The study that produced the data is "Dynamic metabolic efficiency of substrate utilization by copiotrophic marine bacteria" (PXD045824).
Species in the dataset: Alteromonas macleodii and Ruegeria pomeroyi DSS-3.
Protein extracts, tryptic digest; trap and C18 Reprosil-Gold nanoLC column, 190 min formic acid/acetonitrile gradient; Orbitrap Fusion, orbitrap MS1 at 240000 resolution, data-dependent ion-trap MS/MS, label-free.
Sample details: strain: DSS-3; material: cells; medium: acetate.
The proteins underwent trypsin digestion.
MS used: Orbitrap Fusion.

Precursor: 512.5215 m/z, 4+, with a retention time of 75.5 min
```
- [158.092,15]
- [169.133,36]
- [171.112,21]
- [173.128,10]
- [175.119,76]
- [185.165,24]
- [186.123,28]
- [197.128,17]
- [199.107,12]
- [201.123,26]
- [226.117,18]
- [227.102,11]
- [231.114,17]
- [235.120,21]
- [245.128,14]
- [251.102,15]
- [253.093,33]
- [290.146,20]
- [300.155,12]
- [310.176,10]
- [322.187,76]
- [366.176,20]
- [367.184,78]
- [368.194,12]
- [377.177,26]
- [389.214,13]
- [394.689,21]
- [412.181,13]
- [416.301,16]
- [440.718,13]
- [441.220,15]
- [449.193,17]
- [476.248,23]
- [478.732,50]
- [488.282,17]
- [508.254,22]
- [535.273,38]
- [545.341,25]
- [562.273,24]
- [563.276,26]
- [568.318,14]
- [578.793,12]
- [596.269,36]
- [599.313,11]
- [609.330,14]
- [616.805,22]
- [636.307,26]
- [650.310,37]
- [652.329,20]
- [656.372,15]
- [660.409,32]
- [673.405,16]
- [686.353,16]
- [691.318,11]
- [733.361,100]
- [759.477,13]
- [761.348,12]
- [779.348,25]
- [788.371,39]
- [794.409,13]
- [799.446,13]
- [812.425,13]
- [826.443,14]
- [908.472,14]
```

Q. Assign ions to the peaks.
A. y(1) at 175.119, b(9)++ at 478.732, b(10)++ at 535.273, b(2) at 253.093, y(4) at 545.341, b(11)++ at 616.805, b(3) at 366.176, b(12)++ at 652.329, y(5) at 673.405, b(7)-H2O at 686.353, y(3) at 416.301, y(1)-NH3 at 158.092, y(5)-NH3 at 656.372

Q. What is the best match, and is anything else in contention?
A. HDIPLGAHDLYAAQEIKR
Certainty: 99%

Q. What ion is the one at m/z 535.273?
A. The peak at m/z 535.273 is b(10)++: the first 10 residues (HDIPLGAHDL), charge 2+.

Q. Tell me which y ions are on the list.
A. y1, y3, y4 and y5.

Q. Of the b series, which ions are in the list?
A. b2, b3, b9, b10, b11 and b12.

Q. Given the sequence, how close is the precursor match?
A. -3.8 ppm, based on a calculated m/z of 512.5234.